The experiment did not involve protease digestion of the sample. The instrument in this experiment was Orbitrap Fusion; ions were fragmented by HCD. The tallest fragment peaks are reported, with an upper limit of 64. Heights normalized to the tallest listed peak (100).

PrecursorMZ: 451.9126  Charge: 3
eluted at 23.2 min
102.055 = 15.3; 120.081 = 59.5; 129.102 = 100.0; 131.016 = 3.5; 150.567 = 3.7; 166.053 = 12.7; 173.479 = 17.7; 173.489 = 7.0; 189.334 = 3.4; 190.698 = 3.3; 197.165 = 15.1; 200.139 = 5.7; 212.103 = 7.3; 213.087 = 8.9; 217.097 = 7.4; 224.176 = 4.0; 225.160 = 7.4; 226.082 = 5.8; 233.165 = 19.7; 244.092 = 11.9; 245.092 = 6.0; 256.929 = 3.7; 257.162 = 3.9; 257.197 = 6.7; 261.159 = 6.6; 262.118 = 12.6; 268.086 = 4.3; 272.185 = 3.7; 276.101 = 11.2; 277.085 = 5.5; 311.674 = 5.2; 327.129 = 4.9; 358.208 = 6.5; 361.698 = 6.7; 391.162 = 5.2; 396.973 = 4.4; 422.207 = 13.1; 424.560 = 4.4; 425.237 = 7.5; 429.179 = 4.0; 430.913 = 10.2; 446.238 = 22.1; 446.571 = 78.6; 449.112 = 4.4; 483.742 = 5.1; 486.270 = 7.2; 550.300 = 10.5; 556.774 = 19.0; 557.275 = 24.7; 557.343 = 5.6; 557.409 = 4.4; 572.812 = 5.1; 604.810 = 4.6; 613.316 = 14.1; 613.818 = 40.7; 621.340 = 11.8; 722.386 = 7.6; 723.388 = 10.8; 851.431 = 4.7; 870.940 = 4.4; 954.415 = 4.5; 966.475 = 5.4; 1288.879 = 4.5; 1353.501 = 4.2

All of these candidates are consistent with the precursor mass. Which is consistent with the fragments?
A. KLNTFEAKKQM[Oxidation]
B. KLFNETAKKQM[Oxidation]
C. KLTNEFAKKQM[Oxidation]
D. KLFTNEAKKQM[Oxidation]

Which one? B, KLFNETAKKQM[Oxidation]. b and y ions matched to peaks: 6 for A, 9 for B, 6 for C and 6 for D.

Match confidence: 0.99
Peaks accounted for:
  166.053 y1
  422.207 y3
  550.300 y4
  621.340 y5
  722.386 y6
  361.698 y6²⁺
  851.431 y7
  556.774 y9²⁺
  613.316 y10²⁺
  276.101 y2-H2O
  277.085 y2-NH3
  358.208 y3-CH4SO
  557.343 y5-CH4SO
  224.176 b2-H2O
  225.160 b2-NH3
  486.270 b4-NH3
  446.238 precursor-NH3³⁺
  391.162 internal-FNE
  102.055 imm(E)
  120.081 imm(F)
  557.275 y9²⁺+i